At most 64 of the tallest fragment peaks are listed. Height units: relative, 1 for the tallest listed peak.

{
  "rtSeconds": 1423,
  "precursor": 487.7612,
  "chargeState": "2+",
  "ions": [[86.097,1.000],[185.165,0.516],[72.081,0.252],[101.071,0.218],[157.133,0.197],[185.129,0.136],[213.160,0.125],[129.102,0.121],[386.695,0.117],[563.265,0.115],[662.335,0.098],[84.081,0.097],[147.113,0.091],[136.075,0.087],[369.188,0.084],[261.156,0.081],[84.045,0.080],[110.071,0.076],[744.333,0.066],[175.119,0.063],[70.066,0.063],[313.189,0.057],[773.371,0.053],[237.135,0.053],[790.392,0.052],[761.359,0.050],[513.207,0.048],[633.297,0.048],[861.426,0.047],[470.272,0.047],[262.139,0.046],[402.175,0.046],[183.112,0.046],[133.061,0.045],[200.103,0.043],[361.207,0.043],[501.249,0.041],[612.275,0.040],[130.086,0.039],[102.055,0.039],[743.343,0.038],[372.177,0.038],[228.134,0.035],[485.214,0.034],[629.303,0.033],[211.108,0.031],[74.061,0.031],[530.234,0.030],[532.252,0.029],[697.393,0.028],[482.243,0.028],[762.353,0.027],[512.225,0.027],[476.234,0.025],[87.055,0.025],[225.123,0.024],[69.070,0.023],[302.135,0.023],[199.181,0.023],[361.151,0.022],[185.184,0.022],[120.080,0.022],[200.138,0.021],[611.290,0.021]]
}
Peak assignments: imm(V) 72.081 | imm(Q-NH3) 84.045 | imm(K-NH3) 84.081 | imm(L/I) 86.097 | imm(Q) 101.071 | y1-H2O 129.102 | y1-NH3 130.086 | y1 147.113 | a2 157.133 | b2 185.129 | AQ internal 200.103 | QV-CO internal 200.138 | QV internal 228.134 | y2 262.139 | VSD internal 302.135 | b3 313.189 | y3 361.207 | y7-H2O 2+ 386.695 | y4 476.234 | y5 563.265 | y6 662.335 | y7-NH3 773.371 | y7 790.392 | y8 861.426
Proposed sequence: LAQVSDVDK (0.99)
Calculated monoisotopic mass: 973.5080 Da
Precursor error: -0.2 ppm
Share of listed intensity explained: 58%
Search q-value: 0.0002
Species: Bos taurus
Peptide ends: one end was not made by the enzyme
Residues whose order the peaks leave open: none

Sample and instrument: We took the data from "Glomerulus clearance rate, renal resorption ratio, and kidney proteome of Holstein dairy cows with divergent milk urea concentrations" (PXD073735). Organism(s): Bos taurus. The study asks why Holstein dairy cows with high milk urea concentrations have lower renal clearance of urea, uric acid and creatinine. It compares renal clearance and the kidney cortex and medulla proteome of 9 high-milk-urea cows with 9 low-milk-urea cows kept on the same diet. Sample details: strain: German Holstein; material: kidney cortex and medulla; medium: total mixed ration, 15% crude protein. Peptides were produced with trypsin as the protease. Instrument of acquisition: Q Exactive HF.